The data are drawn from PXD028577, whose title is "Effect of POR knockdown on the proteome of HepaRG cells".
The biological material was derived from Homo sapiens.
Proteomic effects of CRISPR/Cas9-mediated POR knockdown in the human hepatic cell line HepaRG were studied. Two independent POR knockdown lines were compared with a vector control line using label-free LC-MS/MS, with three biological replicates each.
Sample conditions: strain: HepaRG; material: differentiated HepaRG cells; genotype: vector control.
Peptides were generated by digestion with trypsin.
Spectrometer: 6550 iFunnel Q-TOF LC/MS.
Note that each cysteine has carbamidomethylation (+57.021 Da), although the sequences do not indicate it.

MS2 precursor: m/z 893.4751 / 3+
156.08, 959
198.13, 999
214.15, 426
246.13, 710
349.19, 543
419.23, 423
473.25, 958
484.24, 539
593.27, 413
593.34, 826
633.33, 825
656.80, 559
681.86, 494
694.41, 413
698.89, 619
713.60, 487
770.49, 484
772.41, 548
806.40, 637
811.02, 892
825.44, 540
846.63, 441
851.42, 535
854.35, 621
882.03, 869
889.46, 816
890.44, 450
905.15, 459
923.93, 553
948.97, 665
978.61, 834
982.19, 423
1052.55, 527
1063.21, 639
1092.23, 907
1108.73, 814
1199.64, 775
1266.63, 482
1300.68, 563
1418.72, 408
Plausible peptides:
  VPIPWVSGTSASTPVFGGILSLINEH - 60%
Neutral mass: 2677.403 Da
Fragment assignments: y1 +H (156.08), y7 (825.44), y10 +GGI (1052.55), y11 +F (1199.64), b5 (593.34)